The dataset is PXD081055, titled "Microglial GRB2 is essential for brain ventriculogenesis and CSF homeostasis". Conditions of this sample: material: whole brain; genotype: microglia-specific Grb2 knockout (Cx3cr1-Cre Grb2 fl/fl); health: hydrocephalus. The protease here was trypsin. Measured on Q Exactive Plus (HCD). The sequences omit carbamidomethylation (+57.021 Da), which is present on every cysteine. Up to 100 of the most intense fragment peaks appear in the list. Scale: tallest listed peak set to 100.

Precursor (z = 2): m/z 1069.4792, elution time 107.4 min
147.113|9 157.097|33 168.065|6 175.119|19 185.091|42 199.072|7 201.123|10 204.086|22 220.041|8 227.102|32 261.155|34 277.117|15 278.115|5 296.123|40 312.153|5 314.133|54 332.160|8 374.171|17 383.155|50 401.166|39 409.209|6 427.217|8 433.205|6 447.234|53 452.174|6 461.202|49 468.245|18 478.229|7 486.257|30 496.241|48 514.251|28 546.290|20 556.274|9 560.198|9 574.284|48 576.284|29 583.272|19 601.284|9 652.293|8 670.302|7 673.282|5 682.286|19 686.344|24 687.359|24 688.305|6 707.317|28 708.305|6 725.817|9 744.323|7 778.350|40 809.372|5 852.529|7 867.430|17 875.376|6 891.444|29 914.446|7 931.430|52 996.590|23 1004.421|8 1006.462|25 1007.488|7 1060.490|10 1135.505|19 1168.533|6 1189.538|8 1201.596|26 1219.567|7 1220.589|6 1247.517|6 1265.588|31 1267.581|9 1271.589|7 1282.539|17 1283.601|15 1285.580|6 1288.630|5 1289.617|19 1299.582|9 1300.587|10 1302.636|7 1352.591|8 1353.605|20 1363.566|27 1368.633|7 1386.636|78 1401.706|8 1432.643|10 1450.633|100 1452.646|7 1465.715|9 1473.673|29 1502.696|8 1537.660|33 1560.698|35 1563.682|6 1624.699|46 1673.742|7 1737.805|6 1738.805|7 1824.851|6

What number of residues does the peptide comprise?
20 residues in total.

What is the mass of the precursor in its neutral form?
By the relation M = (m/z − 1.00728) × 2, M is 2136.944 Da.

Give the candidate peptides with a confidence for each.
SPESLSSPAM(+15.99)EDLAMEWGGK
Conf.: confident
Not ruled out: nothing close

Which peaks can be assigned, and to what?
147.11 y1 | 157.10 a2 | 185.09 b2 | 201.12 internal-SL | 227.10 internal-PE | 261.16 y3 | 296.12 b3-H2O | 314.13 b3 | 383.16 b4-H2O | 401.17 b4 | 427.22 internal-PESL | 447.23 y4 | 486.26 a5 | 496.24 b5-H2O | 514.25 b5 | 560.20 internal-PAM(+15.99)ED | 576.28 y5 | 583.27 b6-H2O | 601.28 b6 | 670.30 b7-H2O | 673.28 internal-PAM(+15.99)EDL | 688.31 b7 | 707.32 y6 | 725.82 y13++ | 778.35 y7 | 891.44 y8 | 1006.46 y9 | 1135.51 y10 | 1247.52 b12 | 1282.54 y11 | 1386.64 y13-CH4SO | 1450.63 y13 | 1473.67 y14-CH4SO | 1537.66 y14 | 1560.70 y15-CH4SO | 1624.70 y15